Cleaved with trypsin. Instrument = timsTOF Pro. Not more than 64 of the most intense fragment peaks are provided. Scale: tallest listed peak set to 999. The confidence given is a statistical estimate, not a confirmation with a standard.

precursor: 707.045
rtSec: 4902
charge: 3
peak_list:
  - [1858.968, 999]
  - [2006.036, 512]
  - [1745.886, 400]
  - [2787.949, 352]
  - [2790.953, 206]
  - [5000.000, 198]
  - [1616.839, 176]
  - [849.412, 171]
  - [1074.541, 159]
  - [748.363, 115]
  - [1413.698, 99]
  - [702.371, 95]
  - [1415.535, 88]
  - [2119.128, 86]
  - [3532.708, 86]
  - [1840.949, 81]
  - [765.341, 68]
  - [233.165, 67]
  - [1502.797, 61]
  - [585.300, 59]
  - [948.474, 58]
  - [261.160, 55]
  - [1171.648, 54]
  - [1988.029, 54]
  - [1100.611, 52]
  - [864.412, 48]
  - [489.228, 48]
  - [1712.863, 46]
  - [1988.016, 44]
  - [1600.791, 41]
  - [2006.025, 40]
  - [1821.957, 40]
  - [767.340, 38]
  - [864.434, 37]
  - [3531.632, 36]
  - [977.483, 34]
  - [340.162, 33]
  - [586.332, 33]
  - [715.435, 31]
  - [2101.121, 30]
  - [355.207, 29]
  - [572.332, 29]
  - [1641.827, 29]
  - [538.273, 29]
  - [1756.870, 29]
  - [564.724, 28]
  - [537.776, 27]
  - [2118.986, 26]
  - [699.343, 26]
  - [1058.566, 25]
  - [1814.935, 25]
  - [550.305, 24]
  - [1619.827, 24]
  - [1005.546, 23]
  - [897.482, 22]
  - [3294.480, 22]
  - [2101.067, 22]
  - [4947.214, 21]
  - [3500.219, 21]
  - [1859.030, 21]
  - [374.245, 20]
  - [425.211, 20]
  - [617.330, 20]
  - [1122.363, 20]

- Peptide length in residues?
  It contains 18 residues.

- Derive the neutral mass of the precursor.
  Subtract 1.00728 from the m/z and multiply the result by 3: 2118.113 Da.

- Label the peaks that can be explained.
  - y3, 355.21
- y5, 585.30
- y6, 748.36
- y7, 849.41
- y7^2+, 425.21
- y8, 948.47
- y12^2+, 702.37
- y13, 1502.80
- y14, 1616.84
- y15, 1745.89
- y16, 1858.97
- y17, 2006.04
- b2, 261.16
- b3, 374.25
- b5, 617.33
- b9, 1100.61
- b10, 1171.65
- b10^2+, 586.33
- y15-H2O^2+, 864.43
- y16-H2O, 1840.95
- y17-H2O, 1988.03
- a2, 233.17
- p, 2119.13

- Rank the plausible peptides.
  IFLENVIRDAVTYTEHAK (99%)

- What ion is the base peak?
  The peak at m/z 1858.968 is the ion y16, which here means the last 16 residues (LENVIRDAVTYTEHAK), charge 1+.

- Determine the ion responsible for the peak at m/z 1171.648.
  The m/z 1171.648 peak is b10, meaning the first 10 residues (IFLENVIRDA), charge 1+.

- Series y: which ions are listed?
  y3, y5, y6, y7, y8, y12, y13, y14, y15, y16 and y17.

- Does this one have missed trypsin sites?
  Cleavage did not occur after R8; the total is 1.